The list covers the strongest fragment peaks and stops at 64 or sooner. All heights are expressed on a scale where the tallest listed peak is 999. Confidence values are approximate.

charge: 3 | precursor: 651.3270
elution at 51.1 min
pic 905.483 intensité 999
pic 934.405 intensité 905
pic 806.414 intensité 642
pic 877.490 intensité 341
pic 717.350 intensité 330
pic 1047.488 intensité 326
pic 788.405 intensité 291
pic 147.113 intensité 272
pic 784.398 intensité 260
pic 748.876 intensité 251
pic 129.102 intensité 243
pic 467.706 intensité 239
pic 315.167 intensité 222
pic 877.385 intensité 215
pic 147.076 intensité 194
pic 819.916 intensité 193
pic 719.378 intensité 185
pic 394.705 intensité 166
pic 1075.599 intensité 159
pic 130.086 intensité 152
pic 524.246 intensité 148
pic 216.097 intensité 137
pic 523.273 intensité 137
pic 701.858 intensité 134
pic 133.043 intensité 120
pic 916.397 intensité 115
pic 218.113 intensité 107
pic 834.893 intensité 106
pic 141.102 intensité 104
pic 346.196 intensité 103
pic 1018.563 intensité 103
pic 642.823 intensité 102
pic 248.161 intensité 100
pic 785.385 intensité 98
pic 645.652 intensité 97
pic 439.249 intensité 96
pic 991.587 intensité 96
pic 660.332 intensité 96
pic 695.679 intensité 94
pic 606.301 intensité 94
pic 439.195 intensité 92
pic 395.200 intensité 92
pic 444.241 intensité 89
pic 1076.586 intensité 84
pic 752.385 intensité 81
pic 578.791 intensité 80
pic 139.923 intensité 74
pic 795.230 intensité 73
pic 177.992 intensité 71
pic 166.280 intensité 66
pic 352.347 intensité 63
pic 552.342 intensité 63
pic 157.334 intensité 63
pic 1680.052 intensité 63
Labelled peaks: {"147.113": "y_1 +K", "248.161": "y_2 +T", "523.273": "y_5 +TSS", "660.332": "y_6 +H", "717.350": "y_7 +G", "877.385": "y_8 +C(cam)", "439.195": "y_8(2+)", "934.405": "y_9 +G", "467.706": "y_9(2+)", "1047.488": "y_10 +L", "524.246": "y_10(2+)", "216.097": "b_2 +SQ", "606.301": "b_5 +YRA", "719.378": "b_6 +L", "806.414": "b_7 +S", "905.483": "b_8 +V", "1018.563": "b_9 +L", "1075.599": "b_10 +G", "129.102": "y_1-H2O", "130.086": "y_1-NH3", "916.397": "y_9-H2O", "788.405": "b_7-H2O", "394.705": "b_7-H2O(2+)", "395.200": "b_7-NH3(2+)", "444.241": "b_8-H2O(2+)", "877.490": "a_8", "645.652": "precursor-NH3(3+)", "133.043": "Imm-C(cam)"}
Suggested sequence: SQYRALSVLGC(cam)GHTSSTK
Confidence in the match: almost certain
Mods: carbamidomethylation on C11
Monoisotopic mass: 1950.9582 Da
Precursor error: +0.5 ppm
Bonds covered: 12 of 17
Specificity: one end was not made by the enzyme

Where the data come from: Proteolytic enzyme: trypsin. Data were collected with HCD fragmentation on Orbitrap Exploris 480.